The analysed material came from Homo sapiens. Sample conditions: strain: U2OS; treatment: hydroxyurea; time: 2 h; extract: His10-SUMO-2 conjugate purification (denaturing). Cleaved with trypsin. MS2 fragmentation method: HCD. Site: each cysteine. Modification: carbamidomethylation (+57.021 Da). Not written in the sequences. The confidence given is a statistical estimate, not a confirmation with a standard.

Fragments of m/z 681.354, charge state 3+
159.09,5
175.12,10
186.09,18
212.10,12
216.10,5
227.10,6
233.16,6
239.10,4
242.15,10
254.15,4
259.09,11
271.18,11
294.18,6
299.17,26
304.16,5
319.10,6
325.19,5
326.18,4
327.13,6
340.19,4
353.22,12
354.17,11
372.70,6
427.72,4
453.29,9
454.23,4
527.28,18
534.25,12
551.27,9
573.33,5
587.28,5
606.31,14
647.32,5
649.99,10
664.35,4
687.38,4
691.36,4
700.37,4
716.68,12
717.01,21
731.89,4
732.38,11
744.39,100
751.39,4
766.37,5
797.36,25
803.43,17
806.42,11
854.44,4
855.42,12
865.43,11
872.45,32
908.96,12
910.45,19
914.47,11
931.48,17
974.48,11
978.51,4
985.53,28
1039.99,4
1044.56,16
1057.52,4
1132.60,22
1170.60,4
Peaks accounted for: 175.12 y1 | 212.10 PN internal | 242.15 IQ internal | 259.09 b2 | 304.16 y2 | 325.19 PNI internal | 327.13 DPN internal | 354.17 b3-H2O | 372.70 y6++ | 427.72 y7-H2O++ | 534.25 y4 | 744.39 y6 | 797.36 b7 | 854.44 y7-H2O | 855.42 y7-NH3 | 872.45 y7 | 910.45 b8 | 985.53 y8 | 1057.52 b9 | 1132.60 y9 | 1170.60 b10
Best match: EELVDPNIFIQPITEER (0.99)
Modified residues: none
Monoisotopic mass: 2041.0368 Da
Species: Homo sapiens
Measured neutral mass: 2041.040 Da
Stretches of unproven order: L3-N7, P12-I13, T14-E15